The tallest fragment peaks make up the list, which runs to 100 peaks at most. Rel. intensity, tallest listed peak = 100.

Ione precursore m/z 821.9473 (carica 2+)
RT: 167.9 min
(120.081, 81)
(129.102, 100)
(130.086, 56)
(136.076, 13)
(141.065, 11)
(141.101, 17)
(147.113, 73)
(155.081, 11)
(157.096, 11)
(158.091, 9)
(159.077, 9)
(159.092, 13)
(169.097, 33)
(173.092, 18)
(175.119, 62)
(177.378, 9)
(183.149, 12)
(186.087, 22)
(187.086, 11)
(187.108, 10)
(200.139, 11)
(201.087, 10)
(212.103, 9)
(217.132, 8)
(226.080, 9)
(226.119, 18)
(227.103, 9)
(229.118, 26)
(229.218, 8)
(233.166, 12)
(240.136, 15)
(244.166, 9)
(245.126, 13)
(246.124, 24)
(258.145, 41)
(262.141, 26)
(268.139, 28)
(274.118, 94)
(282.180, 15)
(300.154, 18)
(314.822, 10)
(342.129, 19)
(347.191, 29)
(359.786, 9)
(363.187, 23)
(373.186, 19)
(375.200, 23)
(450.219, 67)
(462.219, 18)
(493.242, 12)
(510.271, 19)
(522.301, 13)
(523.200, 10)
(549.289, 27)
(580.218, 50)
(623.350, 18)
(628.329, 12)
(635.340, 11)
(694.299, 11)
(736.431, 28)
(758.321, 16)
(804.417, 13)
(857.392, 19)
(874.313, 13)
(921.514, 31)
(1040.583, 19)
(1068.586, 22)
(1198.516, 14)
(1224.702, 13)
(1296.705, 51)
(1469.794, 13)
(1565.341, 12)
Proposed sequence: [-17.0265]-QRLELLGQFLDAEK 99%
Modifications: cyclisation to pyroglutamate on the N-terminus | Molecular formula: C74H119N19O23 | Monoisotopic mass: 1641.8726 Da | Precursor mass error: +4.5 ppm | Cleavages seen: 9 of 13 | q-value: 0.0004
Annotated peaks: 147.113 y_1, 347.191 y_3, 462.219 y_4, 268.139 b_2, 510.271 b_4, 623.350 b_5, 736.431 b_6, 921.514 b_8, 1068.586 b_9, 1296.705 b_11, 129.102 y_1-H2O, 130.086 y_1-NH3, 258.145 y_2-H2O, 493.242 b_4-NH3, 1040.583 a_9, 300.154 internal-LDA, 120.081 imm F

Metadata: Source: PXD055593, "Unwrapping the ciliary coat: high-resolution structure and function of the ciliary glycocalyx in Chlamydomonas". Organism(s): Chlamydomonas reinhardtii. Sample details: strain: M32; genotype: wild type; material: isolated cilia. For digestion, trypsin was used. Tandem mass spectra were obtained on Q Exactive HF by means of HCD fragmentation.